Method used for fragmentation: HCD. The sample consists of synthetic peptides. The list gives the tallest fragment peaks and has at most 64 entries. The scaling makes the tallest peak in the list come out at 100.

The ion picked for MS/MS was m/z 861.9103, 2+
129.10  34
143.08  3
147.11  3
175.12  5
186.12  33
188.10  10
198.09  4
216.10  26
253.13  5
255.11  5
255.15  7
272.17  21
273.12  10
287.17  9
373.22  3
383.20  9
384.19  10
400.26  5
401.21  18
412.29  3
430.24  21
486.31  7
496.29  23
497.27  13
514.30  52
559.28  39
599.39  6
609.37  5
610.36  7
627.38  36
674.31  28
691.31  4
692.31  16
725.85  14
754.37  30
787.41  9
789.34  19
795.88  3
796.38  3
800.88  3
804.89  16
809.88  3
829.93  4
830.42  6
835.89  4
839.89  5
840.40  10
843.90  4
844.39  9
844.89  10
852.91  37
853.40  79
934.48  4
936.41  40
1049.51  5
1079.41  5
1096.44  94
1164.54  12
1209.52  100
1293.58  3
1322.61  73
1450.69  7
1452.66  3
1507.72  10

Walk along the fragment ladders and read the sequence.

A neutral mass of 1721.806 Da follows from the precursor at m/z 861.9103 with charge 2+.

y ladder, read from the C-terminal end, beginning with water plus a proton (19.018):
y1 175.12: +156.10 = R
y2 272.17: +97.05 = P
y3 373.22: +101.05 = T
y4 430.24: +57.02 = G
y5 559.28: +129.04 = E
y6 674.31: +115.03 = D
y7 789.34: +115.03 = D
y8 936.41: +147.07 = F
y9 1096.44: +160.03 = C(+57.02)
y10 1209.52: +113.08 = L/I
y11 1322.61: +113.09 = L/I
y12 1450.69: +128.08 = K
y13 1507.72: +57.03 = G
Going from the last y ion to the whole peptide (MH+): 215.09 = a gap that may be N + T, or Q + S (this step gives no order)

We read the b series from the N-terminus, starting from a proton (1.007):
b2 216.10: +215.09 = a gap that may be N + T, or Q + S (this step gives no order)
b3 273.12: +57.02 = G
b4 401.21: +128.09 = K
b5 514.30: +113.09 = L/I
b6 627.38: +113.08 = L/I
b7 787.41: +160.03 = C(+57.02)
b8 934.48: +147.07 = F
b9 1049.51: +115.03 = D
b10 1164.54: +115.03 = D
b11 1293.58: +129.04 = E

What the steps support is [215.09]GKLLC[Carbamidomethyl]FDDEGTPR; they leave the rest open. L = Leu or Ile.

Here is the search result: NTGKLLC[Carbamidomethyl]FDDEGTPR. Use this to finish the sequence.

NT accounts for the 215.09 gap (calc. 215.091).
Peptide mass: 1721.804 Da (calculated).

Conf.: very strong, 99%
Fragment annotation:
175.12	y1+
186.12	internal-GK
188.10	a2+
198.09	b2-H2O+
216.10	b2+
255.11	b3-H2O+
255.15	y2-NH3+
272.17	y2+
273.12	b3+
287.17	internal-TGK
373.22	y3+
383.20	b4-H2O+
384.19	b4-NH3+
400.26	internal-TGKL
401.21	b4+
412.29	internal-GKLL
430.24	y4+
486.31	a5+
496.29	b5-H2O+
497.27	b5-NH3+
514.30	b5+
559.28	y5+
599.39	a6+
609.37	b6-H2O+
610.36	b6-NH3+
627.38	b6+
674.31	y6+
725.85	y12++
754.37	y13++
787.41	b7+
789.34	y7+
795.88	y14-H2O++
796.38	y14-NH3++
804.89	y14++
852.91	precursor-H2O++
853.40	precursor-NH3++
934.48	b8+
936.41	y8+
1049.51	b9+
1079.41	y9-NH3+
1096.44	y9+
1164.54	b10+
1209.52	y10+
1293.58	b11+
1322.61	y11+
1450.69	y12+
1507.72	y13+